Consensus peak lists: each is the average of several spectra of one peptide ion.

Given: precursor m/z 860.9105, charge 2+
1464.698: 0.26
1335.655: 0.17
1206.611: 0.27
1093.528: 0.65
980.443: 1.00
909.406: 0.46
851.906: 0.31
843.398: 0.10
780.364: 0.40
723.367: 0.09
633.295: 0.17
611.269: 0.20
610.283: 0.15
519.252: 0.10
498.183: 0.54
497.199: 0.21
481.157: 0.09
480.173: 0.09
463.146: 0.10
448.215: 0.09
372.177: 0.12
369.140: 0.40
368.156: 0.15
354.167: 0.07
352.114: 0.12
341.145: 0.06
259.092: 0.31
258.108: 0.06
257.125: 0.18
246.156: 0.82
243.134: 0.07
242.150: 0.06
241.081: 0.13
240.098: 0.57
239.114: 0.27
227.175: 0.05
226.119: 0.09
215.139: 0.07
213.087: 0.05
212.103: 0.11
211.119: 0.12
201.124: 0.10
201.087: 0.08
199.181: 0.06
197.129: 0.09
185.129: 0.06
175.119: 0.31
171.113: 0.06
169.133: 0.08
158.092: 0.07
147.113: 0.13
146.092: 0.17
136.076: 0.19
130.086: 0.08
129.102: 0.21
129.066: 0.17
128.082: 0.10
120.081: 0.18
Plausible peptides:
1. QQEELLAEFNASDAR: 0.99
Monoisotopic mass: 1719.8064 Da
Source protein: Ribosomal RNA small subunit methyltransferase B (rsmB, P36929)
Residues: 128-142
Taxon: Escherichia coli
Annotation: 175.119 (y1), 246.156 (y2), 448.215 (y4), 519.252 (y5), 633.295 (y6), 780.364 (y7), 909.406 (y8), 980.443 (y9), 1093.528 (y10), 1206.611 (y11), 1335.655 (y12), 1464.698 (y13), 257.125 (b2), 158.092 (y1-NH3), 239.114 (b2-H2O), 240.098 (b2-NH3), 368.156 (b3-H2O), 369.140 (b3-NH3), 497.199 (b4-H2O), 498.183 (b4-NH3), 610.283 (b5-H2O), 611.269 (b5-NH3), 723.367 (b6-H2O), 851.906 (prec-H2O^2+), 185.129 (int LA), 199.181 (int LL-CO), 201.087 (int AE), 215.139 (int EL-CO), 227.175 (int LL), 241.081 (int EE-H2O), 243.134 (int EL), 258.108 (int QE), 259.092 (int EE), 354.167 (int EEL-H2O), 372.177 (int EEL), 120.081 (imm F)

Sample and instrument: The sample originates from Escherichia coli. The experiment used HCD for fragmentation.